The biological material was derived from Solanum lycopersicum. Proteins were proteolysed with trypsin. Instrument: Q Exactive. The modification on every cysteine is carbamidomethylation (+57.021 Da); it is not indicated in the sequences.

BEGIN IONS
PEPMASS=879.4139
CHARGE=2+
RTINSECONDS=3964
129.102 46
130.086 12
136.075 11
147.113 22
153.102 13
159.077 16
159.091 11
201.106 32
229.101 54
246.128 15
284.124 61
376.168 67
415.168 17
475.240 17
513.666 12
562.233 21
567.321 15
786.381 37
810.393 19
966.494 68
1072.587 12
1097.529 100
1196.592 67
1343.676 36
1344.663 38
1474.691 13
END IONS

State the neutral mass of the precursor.
Evaluating 2 × (m/z − 1.00728) gives 1756.813 Da.

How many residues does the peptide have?
Its length is 15 residues.

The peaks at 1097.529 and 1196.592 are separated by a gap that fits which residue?
Subtraction gives 99.063, which matches the residue mass of valine (V) (99.068).

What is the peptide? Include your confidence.
DAPMFVMGVNEKEYK
Confidence in the match: secure

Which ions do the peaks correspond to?
147.113 = y1 | 567.321 = y4 | 810.393 = y6 | 966.494 = y8 | 1097.529 = y9 | 1196.592 = y10 | 1343.676 = y11 | 1474.691 = y12 | 786.381 = y13^2 | 284.124 = b3 | 415.168 = b4 | 562.233 = b5 | 129.102 = y1-H2O | 130.086 = y1-NH3 | 475.240 = y8-NH3^2 | 159.077 = a2 | 201.106 = PM-CO internal | 229.101 = PM internal | 376.168 = PMF internal | 136.075 = imm(Y)

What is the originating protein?
Glyceraldehyde-3-phosphate dehydrogenase (LOC101249641, A0A3Q7G9D1), residues 129 to 143; the same sequence is also encoded elsewhere (other genes: 1).